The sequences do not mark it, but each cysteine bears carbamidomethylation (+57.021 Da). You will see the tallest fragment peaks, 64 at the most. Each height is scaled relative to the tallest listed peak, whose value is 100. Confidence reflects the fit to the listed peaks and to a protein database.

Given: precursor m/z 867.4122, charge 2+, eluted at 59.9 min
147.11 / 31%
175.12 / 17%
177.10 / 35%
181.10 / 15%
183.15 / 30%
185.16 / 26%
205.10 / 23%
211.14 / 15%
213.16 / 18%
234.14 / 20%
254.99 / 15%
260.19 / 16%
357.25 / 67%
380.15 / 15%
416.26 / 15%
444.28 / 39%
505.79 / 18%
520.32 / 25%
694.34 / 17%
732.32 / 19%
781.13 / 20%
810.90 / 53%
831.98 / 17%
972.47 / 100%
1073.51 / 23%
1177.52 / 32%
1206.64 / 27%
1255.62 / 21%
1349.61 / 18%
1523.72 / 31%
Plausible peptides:
1. GFYCNDESIKYPLK	0.90
Chemical formula: C79H116N18O24S
Monoisotopic mass: 1732.8131 Da
Precursor error: -1.9 ppm
Cleavages seen: 6 of 13
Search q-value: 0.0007
Protein match: Phospholipid phosphatase 3 (PLPP3, O14495)
Location: 65-78
Organism: Homo sapiens
Observed mass: 1732.810 Da
Annotated peaks:
147.11 / 31% <y1>
175.12 / 17% <unknown>
177.10 / 35% <a2>
181.10 / 15% <unknown>
183.15 / 30% <unknown>
185.16 / 26% <unknown>
205.10 / 23% <b2>
211.14 / 15% <unknown>
213.16 / 18% <unknown>
234.14 / 20% <unknown>
254.99 / 15% <unknown>
260.19 / 16% <y2>
357.25 / 67% <y3>
380.15 / 15% <unknown>
416.26 / 15% <y7-NH3++>
444.28 / 39% <unknown>
505.79 / 18% <unknown>
520.32 / 25% <y4>
694.34 / 17% <unknown>
732.32 / 19% <unknown>
781.13 / 20% <unknown>
810.90 / 53% <unknown>
831.98 / 17% <unknown>
972.47 / 100% <unknown>
1073.51 / 23% <unknown>
1177.52 / 32% <unknown>
1206.64 / 27% <y10>
1255.62 / 21% <unknown>
1349.61 / 18% <unknown>
1523.72 / 31% <unknown>

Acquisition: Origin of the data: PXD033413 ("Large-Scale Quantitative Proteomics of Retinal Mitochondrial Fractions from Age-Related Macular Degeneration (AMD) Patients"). Species of origin: Homo sapiens. Experimental condition: material: retinal pigment epithelium, organelle-enriched fraction; clinical group: no AMD (Minnesota Grading System stage 1). The sample was digested using trypsin. Note that the instrument was Orbitrap Fusion Lumos.